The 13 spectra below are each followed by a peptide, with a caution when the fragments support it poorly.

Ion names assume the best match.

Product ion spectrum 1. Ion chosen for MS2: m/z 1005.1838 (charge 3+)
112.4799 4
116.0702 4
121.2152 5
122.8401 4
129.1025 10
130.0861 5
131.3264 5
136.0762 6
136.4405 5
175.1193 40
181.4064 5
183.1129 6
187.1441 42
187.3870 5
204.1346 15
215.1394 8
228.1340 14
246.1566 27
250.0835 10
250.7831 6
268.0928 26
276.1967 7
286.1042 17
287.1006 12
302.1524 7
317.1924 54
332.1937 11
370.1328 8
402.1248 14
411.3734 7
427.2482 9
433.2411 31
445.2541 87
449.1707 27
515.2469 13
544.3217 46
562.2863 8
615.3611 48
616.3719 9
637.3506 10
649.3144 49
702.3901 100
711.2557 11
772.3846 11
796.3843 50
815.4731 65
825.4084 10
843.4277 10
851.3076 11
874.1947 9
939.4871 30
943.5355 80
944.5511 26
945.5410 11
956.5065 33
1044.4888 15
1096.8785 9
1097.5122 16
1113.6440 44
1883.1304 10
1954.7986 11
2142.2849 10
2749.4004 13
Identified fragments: 702.3901: y7; 445.2541: y4; 943.5355: y9; 815.4731: y8; 317.1924: y3; 615.3611: y6; 544.3217: y5; 1113.6440: y11; 175.1193: y1; 956.5065: b9; 939.4871: b9-NH3; 246.1566: y2; 228.1340: b2; 2749.4004: b27-H2O; 772.3846: b7; 843.4277: b8; 825.4084: b8-H2O
Candidate peptides:
- VQNTSLEAIVQNASSDNQGIQLSAVQAAR picked at isotope +1 (prob. 85%)
Protein match: Importin subunit alpha-3 (KPNA4, O00629)

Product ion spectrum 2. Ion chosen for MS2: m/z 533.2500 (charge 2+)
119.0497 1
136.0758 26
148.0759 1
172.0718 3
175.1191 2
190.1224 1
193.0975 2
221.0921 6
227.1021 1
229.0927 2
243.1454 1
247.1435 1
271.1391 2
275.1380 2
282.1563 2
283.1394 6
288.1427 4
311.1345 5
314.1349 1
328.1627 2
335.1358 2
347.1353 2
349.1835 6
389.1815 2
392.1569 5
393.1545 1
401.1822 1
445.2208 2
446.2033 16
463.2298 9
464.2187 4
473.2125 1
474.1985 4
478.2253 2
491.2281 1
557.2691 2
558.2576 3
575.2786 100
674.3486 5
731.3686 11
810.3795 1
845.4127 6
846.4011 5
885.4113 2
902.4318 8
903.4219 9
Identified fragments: 575.2786: y5; 136.0758: Y immonium; 731.3686: y7; 463.2298: a5; 902.4318: y9; 221.0921: b2; 349.1835: y3; 845.4127: y8; 392.1569: b4; 674.3486: y6; 288.1427: y5++; 474.1985: b5-NH3; 558.2576: y5-NH3; 172.0718: int GN; 193.0975: a2; 885.4113: y9-NH3; 335.1358: b3; 557.2691: y5-H2O; 328.1627: int GNGV; 271.1391: int NGV; 175.1191: y1; 478.2253: y4; 229.0927: int GNG; 314.1349: int PES; 227.1021: int PE; 473.2125: b5-H2O; 491.2281: b5
Candidate peptides:
- YGNGVPESSR (prob. 99%)
Error: -3.0 ppm | Protein match: Voltage-gated potassium channel subunit beta-1 (KCNAB1, Q14722)

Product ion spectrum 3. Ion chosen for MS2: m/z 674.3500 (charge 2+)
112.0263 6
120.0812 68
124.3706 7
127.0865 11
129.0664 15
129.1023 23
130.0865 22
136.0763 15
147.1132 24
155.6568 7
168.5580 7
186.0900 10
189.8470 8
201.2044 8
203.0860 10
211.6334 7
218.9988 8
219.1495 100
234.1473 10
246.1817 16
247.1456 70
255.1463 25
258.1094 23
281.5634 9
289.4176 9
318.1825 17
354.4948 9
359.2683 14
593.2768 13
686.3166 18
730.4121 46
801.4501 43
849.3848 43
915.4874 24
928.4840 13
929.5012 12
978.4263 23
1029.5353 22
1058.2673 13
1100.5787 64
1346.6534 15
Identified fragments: 219.1495: a2; 247.1456: b2; 120.0812: F immonium; 1100.5787: y10; 730.4121: y6; 801.4501: y7; 147.1132: y1; 915.4874: y8; 129.1023: y1-H2O; 1029.5353: y9; 130.0865: y1-NH3; 318.1825: b3; 246.1817: y2; 359.2683: y3; 186.0900: int AN
Candidate peptides:
- VFANNADQQLVK picked at isotope +1 (prob. 85%)
Protein match: PCI domain-containing protein 2 (PCID2, Q5JVF3)

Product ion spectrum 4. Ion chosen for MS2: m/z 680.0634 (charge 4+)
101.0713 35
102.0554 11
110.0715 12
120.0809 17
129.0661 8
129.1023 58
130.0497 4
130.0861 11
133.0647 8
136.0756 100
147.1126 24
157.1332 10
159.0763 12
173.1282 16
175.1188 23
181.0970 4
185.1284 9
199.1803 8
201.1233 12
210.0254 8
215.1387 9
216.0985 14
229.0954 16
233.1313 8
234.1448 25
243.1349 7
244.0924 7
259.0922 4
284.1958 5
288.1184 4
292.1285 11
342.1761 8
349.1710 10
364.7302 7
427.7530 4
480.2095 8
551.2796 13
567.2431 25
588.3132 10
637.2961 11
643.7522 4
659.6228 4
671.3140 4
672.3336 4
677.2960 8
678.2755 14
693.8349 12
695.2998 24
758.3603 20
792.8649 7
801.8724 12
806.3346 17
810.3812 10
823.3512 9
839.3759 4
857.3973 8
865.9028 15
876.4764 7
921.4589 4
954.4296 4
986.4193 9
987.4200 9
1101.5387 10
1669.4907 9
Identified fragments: 136.0756: Y immonium; 129.1023: y1-H2O; 101.0713: Q immonium; 567.2431: y5; 234.1448: y2; 147.1126: y1; 695.2998: y6; 758.3603: b13++; 806.3346: y7-NH3; 865.9028: b15++; 678.2755: y6-NH3; 216.0985: int SQ; 693.8349: b12++; 159.0763: b2; 801.8724: b14++; 102.0554: E immonium; 130.0861: y1-NH3; 637.2961: b11++; 292.1285: int QY; 349.1710: y3; 810.3812: y20+++; 987.4200: y8 isotope; 823.3512: y7; 986.4193: y8; 215.1387: int EL-CO; 857.3973: b15-NH3++; 480.2095: y4; 677.2960: y6-H2O; 792.8649: b14-H2O++; 243.1349: int EL; 244.0924: int NE; 288.1184: b3; 259.0922: int EE
Candidate peptides:
- TGEEDKKINEELESQYQQSMDSK picked at isotope +1 (prob. 90%)
Protein match: Small acidic protein (SMAP, O00193)

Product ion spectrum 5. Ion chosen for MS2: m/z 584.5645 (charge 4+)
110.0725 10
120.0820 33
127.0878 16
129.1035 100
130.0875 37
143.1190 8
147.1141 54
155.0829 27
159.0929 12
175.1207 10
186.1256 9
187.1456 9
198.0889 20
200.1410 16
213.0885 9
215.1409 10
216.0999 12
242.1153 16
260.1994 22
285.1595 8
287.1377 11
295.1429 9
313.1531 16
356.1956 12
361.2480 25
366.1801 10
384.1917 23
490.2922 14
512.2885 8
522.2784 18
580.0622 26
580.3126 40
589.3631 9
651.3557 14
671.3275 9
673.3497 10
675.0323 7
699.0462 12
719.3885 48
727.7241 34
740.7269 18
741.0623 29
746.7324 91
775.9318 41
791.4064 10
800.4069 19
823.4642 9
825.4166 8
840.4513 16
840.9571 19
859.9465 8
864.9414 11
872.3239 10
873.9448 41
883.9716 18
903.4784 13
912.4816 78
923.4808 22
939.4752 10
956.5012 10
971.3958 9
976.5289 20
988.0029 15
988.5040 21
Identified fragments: 129.1035: y1-H2O; 746.7324: y21+++; 912.4816: y16++; 147.1141: y1; 719.3885: y12++; 775.9318: y13++; 873.9448: b17++; 580.3126: p-NH3++++; 130.0875: y1-NH3; 727.7241: y20+++; 120.0820: F immonium; 155.0829: b2; 580.0622: p-H2O++++; 361.2480: y3; 384.1917: b5; 260.1994: y2; 923.4808: b18++; 988.5040: b19++ isotope; 198.0889: int GSA-H2O; 976.5289: y17++; 800.4069: b16++; 840.9571: y14++ isotope; 883.9716: y15++; 840.4513: y14++; 313.1531: b4; 200.1410: int AK; 127.0878: a2; 242.1153: b3; 988.0029: b19++; 651.3557: y17+++; 490.2922: y4; 903.4784: y16-H2O++; 356.1956: a5; 216.0999: int GSA; 287.1377: int GSAA; 864.9414: b17-H2O++; 366.1801: b5-H2O; 215.1409: int TL; 791.4064: b16-H2O++; 186.1256: int KG; 187.1456: int TL-CO; 589.3631: y5; 295.1429: b4-H2O; 823.4642: y7; 512.2885: b6; 285.1595: b7++; 675.0323: y18+++
Candidate peptides:
- PGSAAKGSELSERIESFVETLK (prob. 99%)
Error: +9.5 ppm | Protein match: Translation initiation factor eIF2B subunit beta (EIF2B2, P49770)

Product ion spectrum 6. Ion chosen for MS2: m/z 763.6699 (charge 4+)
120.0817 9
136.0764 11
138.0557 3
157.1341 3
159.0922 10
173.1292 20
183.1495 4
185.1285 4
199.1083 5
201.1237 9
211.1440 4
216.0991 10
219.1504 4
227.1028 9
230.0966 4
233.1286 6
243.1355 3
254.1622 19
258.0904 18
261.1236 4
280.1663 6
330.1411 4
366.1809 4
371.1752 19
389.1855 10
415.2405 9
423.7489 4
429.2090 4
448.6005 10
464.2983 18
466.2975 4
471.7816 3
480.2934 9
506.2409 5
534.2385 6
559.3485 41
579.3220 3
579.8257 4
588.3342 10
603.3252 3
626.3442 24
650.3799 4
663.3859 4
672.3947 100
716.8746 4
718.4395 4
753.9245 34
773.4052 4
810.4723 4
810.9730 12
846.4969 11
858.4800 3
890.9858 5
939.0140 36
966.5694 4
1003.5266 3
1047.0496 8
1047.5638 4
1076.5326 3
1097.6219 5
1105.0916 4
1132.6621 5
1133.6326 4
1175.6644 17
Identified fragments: 672.3947: y12++; 559.3485: y10++; 939.0140: y16++; 753.9245: y13++; 626.3442: y16+++; 173.1292: int LS-CO; 254.1622: b2; 371.1752: int PC[Carbamidomethyl]L; 464.2983: b4; 258.0904: int PC[Carbamidomethyl]; 1175.6644: b10; 846.4969: b7; 136.0764: Y immonium; 448.6005: y12+++; 588.3342: b10++; 415.2405: b7-NH3++; 227.1028: int EP; 201.1237: int LS; 480.2934: b8++; 1047.0496: y18++; 233.1286: int YP-CO; 534.2385: int PC[Carbamidomethyl]LY; 199.1083: int PT; 211.1440: int PL; 423.7489: b7++; 183.1495: int PL-CO; 810.4723: y14++; 716.8746: b12++; 663.3859: y12-H2O++; 185.1285: int AL; 579.8257: b10-NH3++; 230.0966: int PC[Carbamidomethyl]-CO; 773.4052: b13++; 261.1236: int YP; 157.1341: int AL-CO; 1003.5266: y17++; 471.7816: b8-NH3++; 579.3220: b10-H2O++; 243.1355: int Q[Deamidated]L
Candidate peptides:
- PRPLPRQ[Deamidated]LSEPC[Carbamidomethyl]LYPEPLPALRPTPR (prob. 70%)
- PRPLPR[Deamidated]QLSEPC[Carbamidomethyl]LYPEPLPALRPTPR (prob. 20%)
Protein match: Keratinocyte proline-rich protein (KPRP, Q5T749)

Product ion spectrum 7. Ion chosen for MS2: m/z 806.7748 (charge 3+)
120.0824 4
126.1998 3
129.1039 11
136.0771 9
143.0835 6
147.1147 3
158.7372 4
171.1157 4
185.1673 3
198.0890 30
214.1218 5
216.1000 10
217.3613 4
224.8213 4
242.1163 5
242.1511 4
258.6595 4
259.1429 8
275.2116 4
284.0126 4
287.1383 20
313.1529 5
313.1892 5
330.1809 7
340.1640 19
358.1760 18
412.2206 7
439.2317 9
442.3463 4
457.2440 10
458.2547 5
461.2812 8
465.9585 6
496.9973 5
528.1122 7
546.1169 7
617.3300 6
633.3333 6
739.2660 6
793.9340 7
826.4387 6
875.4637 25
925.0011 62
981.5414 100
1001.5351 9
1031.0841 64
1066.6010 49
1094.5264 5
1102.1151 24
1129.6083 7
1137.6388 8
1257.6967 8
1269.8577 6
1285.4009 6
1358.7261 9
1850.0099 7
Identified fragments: 981.5414: y16++; 1031.0841: y17++; 925.0011: y15++; 1066.6010: y18++; 198.0890: b3-H2O; 875.4637: y14++; 1102.1151: y19++; 287.1383: b4; 340.1640: b5-H2O; 358.1760: b5; 129.1039: y1-H2O; 457.2440: b6; 216.1000: b3; 136.0771: Y immonium; 1358.7261: y11; 1001.5351: y8; 439.2317: b6-H2O; 259.1429: a4; 1257.6967: y10; 1137.6388: y20++; 1129.6083: y9; 330.1809: a5; 793.9340: y13++; 143.0835: int AA; 214.1218: int AAA; 313.1892: int AAAV; 275.2116: y2; 120.0824: F immonium; 242.1511: int AAV; 171.1157: int AV; 147.1147: y1
Candidate peptides:
- GSAAAVIVYDITKQDSFYTLKK (prob. 99%)
Error: +7.6 ppm | Protein match: Ras-related protein Rab-31 (RAB31, Q13636)

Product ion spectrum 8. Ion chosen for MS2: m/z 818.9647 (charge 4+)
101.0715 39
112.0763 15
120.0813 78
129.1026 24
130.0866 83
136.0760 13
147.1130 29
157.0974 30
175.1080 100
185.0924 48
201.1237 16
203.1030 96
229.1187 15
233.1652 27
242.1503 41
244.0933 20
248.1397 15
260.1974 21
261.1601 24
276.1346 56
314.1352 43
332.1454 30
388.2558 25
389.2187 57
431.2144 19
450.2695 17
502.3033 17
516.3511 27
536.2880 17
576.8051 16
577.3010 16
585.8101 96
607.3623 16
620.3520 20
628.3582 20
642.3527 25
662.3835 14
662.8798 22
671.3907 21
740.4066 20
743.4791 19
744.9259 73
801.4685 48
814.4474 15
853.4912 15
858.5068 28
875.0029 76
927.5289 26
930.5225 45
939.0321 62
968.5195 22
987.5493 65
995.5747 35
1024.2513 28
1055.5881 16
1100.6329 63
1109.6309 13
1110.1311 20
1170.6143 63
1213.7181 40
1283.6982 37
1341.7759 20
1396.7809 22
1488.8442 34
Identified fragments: 175.1080: a2; 203.1030: b2; 585.8101: b10++; 130.0866: y1-NH3; 120.0813: F immonium; 875.0029: y14++; 744.9259: y12++; 987.5493: y8; 1170.6143: b10; 1100.6329: y9; 939.0321: y15++; 389.2187: int LQF; 276.1346: int QF; 185.0924: b2-H2O; 801.4685: y13++; 930.5225: y15-NH3++; 314.1352: b3-H2O; 242.1503: int LQ; 1213.7181: y10; 101.0715: Q immonium; 1283.6982: b11; 995.5747: y16++; 1488.8442: y12; 332.1454: b3; 147.1130: y1; 858.5068: y7; 1024.2513: y25+++; 516.3511: y4; 233.1652: int FI-CO; 927.5289: b8; 388.2558: y3; 642.3527: b11++; 129.1026: y1-H2O; 261.1601: int FI; 1396.7809: b12; 662.8798: y11-NH3++; 260.1974: y2; 671.3907: y11++; 1341.7759: y11; 1110.1311: y18++ isotope; 244.0933: int QD; 431.2144: b4; 743.4791: y6; 502.3033: int LLQF; 536.2880: int QFIF; 577.3010: b10-NH3++; 576.8051: b10-H2O++; 1055.5881: b9; 607.3623: y10++; 201.1237: int EV-CO; 814.4474: b7; 229.1187: int EV; 248.1397: int QF-CO; 662.3835: y11-H2O++; 1109.6309: y18++
Candidate peptides:
- TTEVLRNLQDLLQFIFQLIEDNIKQLK (prob. 99%)
Error: +3.6 ppm | Protein match: Apolipoprotein B-100 (APOB, P04114)

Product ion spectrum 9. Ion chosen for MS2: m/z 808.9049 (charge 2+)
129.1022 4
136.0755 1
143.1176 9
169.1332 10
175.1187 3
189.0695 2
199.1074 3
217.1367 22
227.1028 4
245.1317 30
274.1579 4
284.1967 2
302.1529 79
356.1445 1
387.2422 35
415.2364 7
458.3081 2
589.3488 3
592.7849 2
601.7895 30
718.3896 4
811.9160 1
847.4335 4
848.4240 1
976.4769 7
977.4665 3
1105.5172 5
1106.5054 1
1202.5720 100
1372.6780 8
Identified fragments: 1202.5720: y10; 302.1529: b3; 387.2422: a4; 601.7895: y10++; 245.1317: b2; 217.1367: a2; 1372.6780: y12; 976.4769: y8; 415.2364: b4; 1105.5172: y9; 718.3896: y6; 227.1028: int PE; 274.1579: a3; 847.4335: y7; 199.1074: int PE-CO; 175.1187: y1; 589.3488: y5; 284.1967: int GLL; 458.3081: y4; 592.7849: y10-H2O++; 189.0695: int MG; 356.1445: int PEE
Candidate peptides:
- IMGIPEEEQ[Deamidated]MGLLR (prob. 99%)
Error: +0.2 ppm | Protein match: Myosin-9 (MYH9, P35579)

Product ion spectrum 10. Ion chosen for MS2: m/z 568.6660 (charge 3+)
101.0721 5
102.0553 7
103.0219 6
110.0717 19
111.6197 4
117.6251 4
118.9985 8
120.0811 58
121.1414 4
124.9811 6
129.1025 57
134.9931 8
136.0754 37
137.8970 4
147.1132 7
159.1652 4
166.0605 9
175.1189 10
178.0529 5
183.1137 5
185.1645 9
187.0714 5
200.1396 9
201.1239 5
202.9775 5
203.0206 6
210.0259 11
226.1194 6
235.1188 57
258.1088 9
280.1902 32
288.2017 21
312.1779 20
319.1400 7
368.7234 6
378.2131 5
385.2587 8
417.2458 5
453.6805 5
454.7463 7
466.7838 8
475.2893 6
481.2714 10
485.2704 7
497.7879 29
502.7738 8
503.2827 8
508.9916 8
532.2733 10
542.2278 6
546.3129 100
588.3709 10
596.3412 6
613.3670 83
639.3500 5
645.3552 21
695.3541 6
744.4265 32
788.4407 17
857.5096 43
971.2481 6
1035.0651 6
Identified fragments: 546.3129: y9++; 613.3670: b6; 120.0811: b3-H2O++; 235.1188: int PH; 857.5096: y7; 744.4265: y6; 497.7879: y8++; 288.2017: y2; 645.3552: y5; 110.0717: H immonium; 788.4407: y14++; 532.2733: y4; 175.1189: y1; 200.1396: b2; 385.2587: b4; 596.3412: b6-NH3; 183.1137: b2-NH3; 417.2458: y3
Candidate peptides:
- KAGKLDPHLVLDQ[Deamidated]LR (prob. 99%)
Error: +1.9 ppm | Protein match: Myosin-9 (MYH9, P35579)

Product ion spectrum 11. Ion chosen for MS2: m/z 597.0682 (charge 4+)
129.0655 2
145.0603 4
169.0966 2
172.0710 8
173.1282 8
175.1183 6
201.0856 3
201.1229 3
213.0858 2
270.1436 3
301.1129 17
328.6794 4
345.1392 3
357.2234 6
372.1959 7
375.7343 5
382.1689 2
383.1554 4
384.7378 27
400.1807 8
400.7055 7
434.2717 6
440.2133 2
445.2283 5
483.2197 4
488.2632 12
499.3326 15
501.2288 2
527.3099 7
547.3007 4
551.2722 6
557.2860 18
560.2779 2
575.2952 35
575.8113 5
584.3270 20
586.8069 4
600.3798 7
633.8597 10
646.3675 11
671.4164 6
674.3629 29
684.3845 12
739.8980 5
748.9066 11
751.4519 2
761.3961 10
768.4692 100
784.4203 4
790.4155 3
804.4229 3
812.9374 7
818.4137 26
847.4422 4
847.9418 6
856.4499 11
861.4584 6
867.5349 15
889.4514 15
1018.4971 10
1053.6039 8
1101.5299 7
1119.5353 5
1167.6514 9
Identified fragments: 768.4692: y7; 575.2952: b5; 674.3629: b6; 384.7378: y7++; 818.4137: b8; 584.3270: y11++; 557.2860: b5-H2O; 301.1129: int NGE; 499.3326: y4; 867.5349: y8; 889.4514: b9; 684.3845: y13++; 488.2632: b4; 646.3675: a6; 748.9066: y14++; 856.4499: y17++; 633.8597: y12++; 1018.4971: b10; 761.3961: b7; 1167.6514: y11; 172.0710: int NG; 400.1807: int VNGE; 1053.6039: y10; 173.1282: int SL-CO; 400.7055: b8-H2O++; 527.3099: y10++; 812.9374: y16++; 372.1959: b7-H2O++; 600.3798: y5; 1101.5299: b11-H2O; 357.2234: b3; 847.9418: y17-NH3++; 671.4164: y6; 861.4584: a9; 551.2722: b11-H2O++; 434.2717: y8++; 175.1183: y1; 375.7343: y7-H2O++; 445.2283: b9++; 1119.5353: b11; 575.8113: y11-NH3++; 739.8980: y14-H2O++; 328.6794: b6-H2O++; 847.4422: y17-H2O++; 145.0603: int SG; 784.4203: y15++; 547.3007: a5; 790.4155: a8; 345.1392: int SGAE; 270.1436: int PAT; 201.0856: int AE; 201.1229: int SL; 804.4229: y16-NH3++; 129.0655: int GA; 560.2779: b11++; 169.0966: int PA; 751.4519: y7-NH3
Candidate peptides:
- RSLMSVSGAETVNGEVPATPVKR (prob. 99%)
Error: -1.9 ppm | Protein match: RELT-like protein 1 (RELL1, Q8IUW5)

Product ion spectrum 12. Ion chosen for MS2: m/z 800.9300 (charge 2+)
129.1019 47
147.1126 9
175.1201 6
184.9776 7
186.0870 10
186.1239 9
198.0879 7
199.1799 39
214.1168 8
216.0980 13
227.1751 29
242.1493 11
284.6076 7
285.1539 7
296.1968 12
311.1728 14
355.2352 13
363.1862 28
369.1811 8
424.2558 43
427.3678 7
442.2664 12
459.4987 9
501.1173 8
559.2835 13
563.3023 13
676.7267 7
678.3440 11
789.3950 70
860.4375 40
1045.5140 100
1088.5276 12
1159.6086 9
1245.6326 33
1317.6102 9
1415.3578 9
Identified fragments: 1045.5140: y10; 789.3950: y7; 129.1019: y1-H2O; 424.2558: b4-H2O; 860.4375: y8; 199.1799: a2; 1245.6326: y12; 227.1751: b2; 363.1862: y3; 216.0980: int QS; 355.2352: b3; 563.3023: y5; 442.2664: b4; 242.1493: int LQ; 678.3440: y13-H2O++; 186.0870: int GQ; 147.1126: y1; 198.0879: int QS-H2O
Candidate peptides:
- LLQSIGQAPESISEK picked at isotope +1 (prob. 90%)
Protein match: NEDD8-activating enzyme E1 regulatory subunit (NAE1, Q13564)

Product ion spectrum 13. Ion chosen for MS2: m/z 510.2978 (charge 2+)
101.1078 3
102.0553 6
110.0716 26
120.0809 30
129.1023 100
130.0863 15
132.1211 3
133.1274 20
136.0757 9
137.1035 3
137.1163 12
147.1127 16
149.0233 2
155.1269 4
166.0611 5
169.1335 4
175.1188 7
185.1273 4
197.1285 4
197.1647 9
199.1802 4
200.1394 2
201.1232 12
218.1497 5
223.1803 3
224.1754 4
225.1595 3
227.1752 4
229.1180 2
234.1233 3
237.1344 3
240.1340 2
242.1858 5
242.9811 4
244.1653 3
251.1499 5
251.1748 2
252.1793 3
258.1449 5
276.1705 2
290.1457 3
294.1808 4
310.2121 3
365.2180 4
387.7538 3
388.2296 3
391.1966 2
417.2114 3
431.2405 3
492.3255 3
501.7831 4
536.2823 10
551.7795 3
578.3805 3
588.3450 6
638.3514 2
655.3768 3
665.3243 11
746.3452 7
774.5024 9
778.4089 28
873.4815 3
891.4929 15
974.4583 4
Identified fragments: 129.1023: y1-H2O; 120.0809: F immonium; 778.4089: y7; 147.1127: y1; 130.0863: y1-NH3; 891.4929: y8; 201.1232: y2-NH3; 665.3243: y6; 536.2823: y5; 102.0553: E immonium; 218.1497: y2; 242.1858: b2; 365.2180: y3; 501.7831: p-NH3++; 224.1754: b2-H2O; 101.1078: a1; 225.1595: b2-NH3; 655.3768: b6; 873.4815: b8; 240.1340: y4++; 638.3514: b6-NH3; 200.1394: y2-H2O
Candidate peptides:
- KLLEGNFAK (prob. 99%)
Error: -0.1 ppm | Protein match: mRNA-capping enzyme (RNGTT, O60942)

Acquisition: Biological source: Homo sapiens. Digested with trypsin. Fragmentation technique: HCD.